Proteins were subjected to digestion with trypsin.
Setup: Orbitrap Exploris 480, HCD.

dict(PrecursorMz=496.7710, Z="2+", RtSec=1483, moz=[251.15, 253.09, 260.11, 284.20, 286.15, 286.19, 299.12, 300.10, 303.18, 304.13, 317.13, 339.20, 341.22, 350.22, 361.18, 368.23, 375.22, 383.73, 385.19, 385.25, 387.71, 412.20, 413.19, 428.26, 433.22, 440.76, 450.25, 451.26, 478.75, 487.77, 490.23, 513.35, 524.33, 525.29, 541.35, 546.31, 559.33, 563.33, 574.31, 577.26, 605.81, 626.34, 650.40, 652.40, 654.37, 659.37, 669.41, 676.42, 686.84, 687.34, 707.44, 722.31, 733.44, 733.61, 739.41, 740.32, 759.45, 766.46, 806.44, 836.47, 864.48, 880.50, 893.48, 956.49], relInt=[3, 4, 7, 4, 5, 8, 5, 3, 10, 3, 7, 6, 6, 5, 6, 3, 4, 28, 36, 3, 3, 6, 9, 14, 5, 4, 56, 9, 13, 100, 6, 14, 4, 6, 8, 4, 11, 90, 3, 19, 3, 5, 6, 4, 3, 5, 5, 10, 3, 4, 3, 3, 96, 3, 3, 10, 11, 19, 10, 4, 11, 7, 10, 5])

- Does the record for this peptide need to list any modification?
  No reportable modification.

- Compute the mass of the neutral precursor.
  That works out to 991.527 Da: (m/z − 1.00728) × 2.

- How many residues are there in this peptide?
  The peptide has 8 residues.

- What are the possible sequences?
  #1 QMGIIFQR [confident]

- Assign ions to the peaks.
  260.11 is b2+, 284.20 is internal GII, 286.15 is y2-NH3+, 299.12 is b3-H2O+, 300.10 is b3-NH3+, 303.18 is y2+, 317.13 is b3+, 412.20 is b4-H2O+, 413.19 is b4-NH3+, 433.22 is y3-NH3+, 450.25 is y3+, 487.77 is parent-H2O++, 525.29 is b5-H2O+, 546.31 is y4-NH3+, 563.33 is y4+, 676.42 is y5+, 733.44 is y6+, 864.48 is y7+

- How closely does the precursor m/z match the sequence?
  m/z (calc) = 496.7709; error = +0.1 ppm.

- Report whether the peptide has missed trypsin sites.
  Count: 0.

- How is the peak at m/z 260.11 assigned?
  The annotation at m/z 260.11 is b2+, which stands for the first 2 residues (QM), charge 1+.